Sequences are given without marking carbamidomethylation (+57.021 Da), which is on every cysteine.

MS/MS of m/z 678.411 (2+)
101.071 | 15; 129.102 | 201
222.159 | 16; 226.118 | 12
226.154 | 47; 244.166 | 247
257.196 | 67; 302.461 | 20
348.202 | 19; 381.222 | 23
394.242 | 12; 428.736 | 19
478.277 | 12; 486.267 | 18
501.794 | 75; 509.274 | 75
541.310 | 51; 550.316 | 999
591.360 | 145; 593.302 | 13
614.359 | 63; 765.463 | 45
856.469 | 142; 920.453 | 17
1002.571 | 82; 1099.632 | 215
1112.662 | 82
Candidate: KKPPAKDPIHPK
ID confidence: 99%
Could also be: none in contention
PTMs: none
Chemical formula: C63H106N18O15
Monoisotopic mass: 1354.8085 Da
Intensity explained: 90%
Bond coverage: 6 of 11
Neutral mass: 1354.807 Da
Order not fixed by the main ion series: P4-D7, P8-I9, P11-K12
Matched peaks: y1-H2O (129.102); y2-H2O (226.154); y2 (244.166); b2 (257.196); int PIH (348.202); y3 (381.222); int KPPA (394.242); y9^2+ (501.794); int PPAKD (509.274); y10-H2O^2+ (541.310); y10^2+ (550.316); y5 (591.360); y11^2+ (614.359); b7 (765.463); y9 (1002.571); y10 (1099.632); b10 (1112.662)

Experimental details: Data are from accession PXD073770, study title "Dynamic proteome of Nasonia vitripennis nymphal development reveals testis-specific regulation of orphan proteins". The sample derives from Nasonia vitripennis. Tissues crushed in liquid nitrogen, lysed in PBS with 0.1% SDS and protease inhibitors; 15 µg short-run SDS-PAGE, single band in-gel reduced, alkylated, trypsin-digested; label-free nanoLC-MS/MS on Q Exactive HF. The enzyme used for digestion was trypsin. Mass spectrometer: Q Exactive HF.